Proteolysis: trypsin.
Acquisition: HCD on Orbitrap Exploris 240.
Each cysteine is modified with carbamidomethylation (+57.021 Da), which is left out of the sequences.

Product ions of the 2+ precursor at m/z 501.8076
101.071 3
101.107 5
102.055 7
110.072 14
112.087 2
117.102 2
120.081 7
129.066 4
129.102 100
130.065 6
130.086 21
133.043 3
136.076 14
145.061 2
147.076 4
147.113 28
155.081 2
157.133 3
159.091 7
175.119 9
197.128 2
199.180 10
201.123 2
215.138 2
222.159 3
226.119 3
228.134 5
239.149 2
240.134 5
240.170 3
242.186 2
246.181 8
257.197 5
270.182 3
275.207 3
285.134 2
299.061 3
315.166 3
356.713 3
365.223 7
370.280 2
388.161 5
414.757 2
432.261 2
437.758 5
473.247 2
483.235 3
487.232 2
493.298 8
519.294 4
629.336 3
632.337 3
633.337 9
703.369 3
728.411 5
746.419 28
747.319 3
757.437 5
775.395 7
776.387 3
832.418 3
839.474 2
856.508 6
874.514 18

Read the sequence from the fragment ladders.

At charge 2+, a precursor m/z of 501.8076 gives a neutral mass of 1001.601 Da.

Reading from the C-terminal end, the y series starts at water plus a proton (19.018):
y1 147.113: +128.095 = K
y2 246.181: +99.068 = V
y3 432.261: +186.080 = W
y4 519.294: +87.033 = S
y5 633.337: +114.043 = N
y6 746.419: +113.082 = L/I
y7 874.514: +128.095 = K
Remaining mass between the last y ion and MH+: 128.09 = K

b ladder, starting at 1.007 for a proton, read from the N-terminus:
b2 257.197: +256.190 = a mass that would fit K + K
b3 370.280: +113.083 = L/I
b(n) 757.437: +387.157 = residues left unassigned
b(n) 856.508: +99.071 = V
Interval from the last b ion to the full peptide (MH+ less H2O): 128.09 = K

The matching peptide is KKINSWVK; 1001.602 Da is its calculated mass. The steps do not tell L from I, so the letters chosen there are not shown by the ladders.

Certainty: 0.99
Assignments: a1 (101.107); y1-H2O (129.102); y1-NH3 (130.086); y1 (147.113); immonium W (159.091); b2-NH3 (240.170); y2 (246.181); b2 (257.197); int(INS) (315.166); b3 (370.280); int(NSW) (388.161); y3 (432.261); y7++ (437.758); int(NSWV) (487.232); precursor-NH3++ (493.298); y4 (519.294); y5 (633.337); y6-H2O (728.411); y6 (746.419); b6 (757.437); b7-NH3 (839.474); b7 (856.508); y7 (874.514)